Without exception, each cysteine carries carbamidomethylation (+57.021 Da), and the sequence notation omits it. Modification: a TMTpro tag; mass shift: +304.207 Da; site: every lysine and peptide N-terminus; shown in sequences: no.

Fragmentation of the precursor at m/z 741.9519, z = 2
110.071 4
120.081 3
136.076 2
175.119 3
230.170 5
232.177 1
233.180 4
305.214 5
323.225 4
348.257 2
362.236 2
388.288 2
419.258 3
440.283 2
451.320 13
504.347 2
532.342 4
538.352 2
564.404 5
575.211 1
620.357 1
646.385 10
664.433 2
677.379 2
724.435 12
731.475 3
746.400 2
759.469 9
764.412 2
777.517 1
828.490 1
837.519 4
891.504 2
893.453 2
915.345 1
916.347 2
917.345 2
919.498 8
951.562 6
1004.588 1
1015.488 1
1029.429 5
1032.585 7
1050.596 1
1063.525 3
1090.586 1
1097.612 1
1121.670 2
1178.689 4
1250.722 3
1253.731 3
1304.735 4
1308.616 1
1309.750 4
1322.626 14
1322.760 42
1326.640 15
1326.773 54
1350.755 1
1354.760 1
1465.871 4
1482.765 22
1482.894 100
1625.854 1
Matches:
#1 GGINICLK, very strong
Mods: only the fixed ones
Error: +0.5 ppm
Share of listed intensity explained: 45%
Precursor neutral mass: 1481.889 Da
Labelled peaks: 451.320 (y1); 564.404 (y2); 724.435 (y3); 837.519 (y4); 951.562 (y5); 1121.670 (y7); 362.236 (b1); 419.258 (b2); 532.342 (b3); 646.385 (b4); 759.469 (b5); 919.498 (b6); 1032.585 (b7); 504.347 (a3); 731.475 (a5); 891.504 (a6); 1004.588 (a7); 1482.894 (precursor); 305.214 (tag ion)
Probably mixed in: DLSGSETSIICCYEQR, 3+, precursor 741.35. Ions: 175.119 (y1); 620.357 (b3); 677.379 (b4); 764.412 (b5); 893.453 (b6); 915.345 (y6)

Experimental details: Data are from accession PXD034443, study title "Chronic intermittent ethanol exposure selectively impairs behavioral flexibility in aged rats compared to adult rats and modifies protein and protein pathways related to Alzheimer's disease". Sampled organism(s): Rattus norvegicus. Enzyme used for proteolysis: trypsin. Spectrometer: Q Exactive HF.